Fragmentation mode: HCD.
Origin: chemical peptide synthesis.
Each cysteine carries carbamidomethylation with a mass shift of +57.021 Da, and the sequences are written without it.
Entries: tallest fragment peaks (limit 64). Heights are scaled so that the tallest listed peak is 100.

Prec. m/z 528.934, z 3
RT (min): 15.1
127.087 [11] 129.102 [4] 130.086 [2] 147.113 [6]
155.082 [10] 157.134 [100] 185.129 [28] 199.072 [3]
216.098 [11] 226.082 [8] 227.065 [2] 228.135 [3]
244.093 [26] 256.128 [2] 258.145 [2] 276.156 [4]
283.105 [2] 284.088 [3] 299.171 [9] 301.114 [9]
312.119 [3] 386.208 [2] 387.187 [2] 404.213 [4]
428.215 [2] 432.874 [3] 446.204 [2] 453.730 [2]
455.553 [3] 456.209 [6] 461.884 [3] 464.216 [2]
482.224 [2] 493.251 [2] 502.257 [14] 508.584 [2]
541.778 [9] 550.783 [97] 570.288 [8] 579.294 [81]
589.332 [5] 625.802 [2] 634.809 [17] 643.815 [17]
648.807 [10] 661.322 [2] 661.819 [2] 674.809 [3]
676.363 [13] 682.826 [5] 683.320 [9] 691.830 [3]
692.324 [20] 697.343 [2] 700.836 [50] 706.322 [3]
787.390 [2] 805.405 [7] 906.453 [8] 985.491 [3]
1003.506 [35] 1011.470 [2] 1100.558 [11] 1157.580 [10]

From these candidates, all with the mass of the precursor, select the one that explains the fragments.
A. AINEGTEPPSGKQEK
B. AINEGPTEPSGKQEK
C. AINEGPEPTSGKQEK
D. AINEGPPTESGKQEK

The answer is D, AINEGPPTESGKQEK. Count of matched b and y ions: 14 for A, 16 for B, 16 for C and 19 for D.

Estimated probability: 99%
Annotated peaks:
mz,ion
147.113,y1
276.156,y2
404.213,y3
589.332,y5
676.363,y6
805.405,y7
906.453,y8
453.730,y8 2+
1003.506,y9
502.257,y9 2+
1100.558,y10
550.783,y10 2+
1157.580,y11
579.294,y11 2+
643.815,y12 2+
700.836,y13 2+
185.129,b2
299.171,b3
428.215,b4
129.102,y1-H2O
130.086,y1-NH3
258.145,y2-H2O
386.208,y3-H2O
387.187,y3-NH3
787.390,y7-H2O
985.491,y9-H2O
493.251,y9-H2O 2+
541.778,y10-H2O 2+
570.288,y11-H2O 2+
634.809,y12-H2O 2+
691.830,y13-H2O 2+
692.324,y13-NH3 2+
157.134,a2
127.087,int. GP-CO
155.082,int. GP
216.098,int. NE-CO
226.082,int. NE-H2O
228.135,int. IN
244.093,int. NE
283.105,int. NEG-H2O
301.114,int. NEG